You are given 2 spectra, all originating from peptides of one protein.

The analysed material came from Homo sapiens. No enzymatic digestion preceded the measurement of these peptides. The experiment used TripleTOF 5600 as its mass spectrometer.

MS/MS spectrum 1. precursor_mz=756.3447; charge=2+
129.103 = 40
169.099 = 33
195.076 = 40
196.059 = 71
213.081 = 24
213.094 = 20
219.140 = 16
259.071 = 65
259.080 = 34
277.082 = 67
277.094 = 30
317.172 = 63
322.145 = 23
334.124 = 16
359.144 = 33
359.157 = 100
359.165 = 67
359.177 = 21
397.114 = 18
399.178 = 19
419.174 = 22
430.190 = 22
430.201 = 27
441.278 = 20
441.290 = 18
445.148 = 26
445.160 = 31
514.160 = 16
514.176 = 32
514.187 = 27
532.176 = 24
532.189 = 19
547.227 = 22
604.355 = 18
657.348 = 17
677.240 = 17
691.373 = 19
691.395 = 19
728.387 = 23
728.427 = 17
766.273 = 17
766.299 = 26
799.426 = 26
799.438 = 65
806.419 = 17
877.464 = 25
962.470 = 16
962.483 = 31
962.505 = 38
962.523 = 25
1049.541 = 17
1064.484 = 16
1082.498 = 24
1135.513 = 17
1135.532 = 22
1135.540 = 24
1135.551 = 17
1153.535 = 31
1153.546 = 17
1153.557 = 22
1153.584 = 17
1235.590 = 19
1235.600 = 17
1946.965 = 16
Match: EM[Oxidation]WSYAAKVAPADG 0.99
Ion assignments:
129.103 = 40 unknown
169.099 = 33 unknown
195.076 = 40 unknown
196.059 = 71 unknown
213.081 = 24 unknown
213.094 = 20 unknown
219.140 = 16 unknown
259.071 = 65 b2-18
259.080 = 34 unknown
277.082 = 67 b2
277.094 = 30 unknown
317.172 = 63 unknown
322.145 = 23 unknown
334.124 = 16 unknown
359.144 = 33 unknown
359.157 = 100 y4
359.165 = 67 unknown
359.177 = 21 unknown
397.114 = 18 unknown
399.178 = 19 unknown
419.174 = 22 unknown
430.190 = 22 y5
430.201 = 27 unknown
441.278 = 20 unknown
441.290 = 18 unknown
445.148 = 26 unknown
445.160 = 31 b3-18
514.160 = 16 unknown
514.176 = 32 unknown
514.187 = 27 unknown
532.176 = 24 unknown
532.189 = 19 b4-18
547.227 = 22 unknown
604.355 = 18 unknown
657.348 = 17 y7
677.240 = 17 unknown
691.373 = 19 unknown
691.395 = 19 unknown
728.387 = 23 y8
728.427 = 17 unknown
766.273 = 17 unknown
766.299 = 26 b6-18
799.426 = 26 y9
799.438 = 65 unknown
806.419 = 17 unknown
877.464 = 25 unknown
962.470 = 16 unknown
962.483 = 31 unknown
962.505 = 38 y10
962.523 = 25 unknown
1049.541 = 17 y11
1064.484 = 16 b9-18
1082.498 = 24 b9
1135.513 = 17 unknown
1135.532 = 22 b10-18
1135.540 = 24 unknown
1135.551 = 17 unknown
1153.535 = 31 b10
1153.546 = 17 unknown
1153.557 = 22 unknown
1153.584 = 17 unknown
1235.590 = 19 unknown
1235.600 = 17 y12
1946.965 = 16 unknown

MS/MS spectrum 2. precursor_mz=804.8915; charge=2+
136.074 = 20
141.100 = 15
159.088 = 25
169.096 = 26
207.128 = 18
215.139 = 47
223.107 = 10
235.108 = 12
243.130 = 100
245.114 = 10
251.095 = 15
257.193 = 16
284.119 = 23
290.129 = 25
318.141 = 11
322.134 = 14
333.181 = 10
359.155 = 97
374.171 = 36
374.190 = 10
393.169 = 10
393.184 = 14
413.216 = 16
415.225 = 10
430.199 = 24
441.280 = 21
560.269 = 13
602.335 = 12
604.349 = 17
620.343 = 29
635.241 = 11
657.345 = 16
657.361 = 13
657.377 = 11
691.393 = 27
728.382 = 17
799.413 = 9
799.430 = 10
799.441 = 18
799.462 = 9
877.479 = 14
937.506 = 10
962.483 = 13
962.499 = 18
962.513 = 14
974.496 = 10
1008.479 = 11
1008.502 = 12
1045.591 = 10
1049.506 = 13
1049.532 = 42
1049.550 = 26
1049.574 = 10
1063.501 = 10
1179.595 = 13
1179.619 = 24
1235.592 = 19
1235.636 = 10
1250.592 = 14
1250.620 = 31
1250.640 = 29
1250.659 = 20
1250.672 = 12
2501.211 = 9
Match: IEMWSYAAKVAPADG 0.99
Ion assignments:
136.074 = 20 Imm-Y
141.100 = 15 unknown
159.088 = 25 unknown
169.096 = 26 unknown
207.128 = 18 unknown
215.139 = 47 a2
223.107 = 10 unknown
235.108 = 12 unknown
243.130 = 100 b2
245.114 = 10 unknown
251.095 = 15 unknown
257.193 = 16 unknown
284.119 = 23 unknown
290.129 = 25 unknown
318.141 = 11 unknown
322.134 = 14 unknown
333.181 = 10 unknown
359.155 = 97 y4
374.171 = 36 b3
374.190 = 10 unknown
393.169 = 10 unknown
393.184 = 14 unknown
413.216 = 16 unknown
415.225 = 10 unknown
430.199 = 24 y5
441.280 = 21 unknown
560.269 = 13 unknown
602.335 = 12 unknown
604.349 = 17 unknown
620.343 = 29 unknown
635.241 = 11 unknown
657.345 = 16 unknown
657.361 = 13 y7
657.377 = 11 unknown
691.393 = 27 unknown
728.382 = 17 y8
799.413 = 9 unknown
799.430 = 10 y9
799.441 = 18 unknown
799.462 = 9 unknown
877.479 = 14 unknown
937.506 = 10 unknown
962.483 = 13 unknown
962.499 = 18 y10
962.513 = 14 unknown
974.496 = 10 unknown
1008.479 = 11 unknown
1008.502 = 12 unknown
1045.591 = 10 unknown
1049.506 = 13 unknown
1049.532 = 42 y11
1049.550 = 26 unknown
1049.574 = 10 unknown
1063.501 = 10 b9-17
1179.595 = 13 b10
1179.619 = 24 unknown
1235.592 = 19 y12
1235.636 = 10 unknown
1250.592 = 14 unknown
1250.620 = 31 b11
1250.640 = 29 unknown
1250.659 = 20 unknown
1250.672 = 12 unknown
2501.211 = 9 unknown

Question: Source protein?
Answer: Golgi apparatus protein 1 (GLG1, Q92896).

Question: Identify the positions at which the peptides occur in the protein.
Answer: IEMWSYAAKVAPADG (1116-1130), EMWSYAAKVAPADG (1117-1130).

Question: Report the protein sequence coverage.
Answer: 15 of its 1179 residues (1%).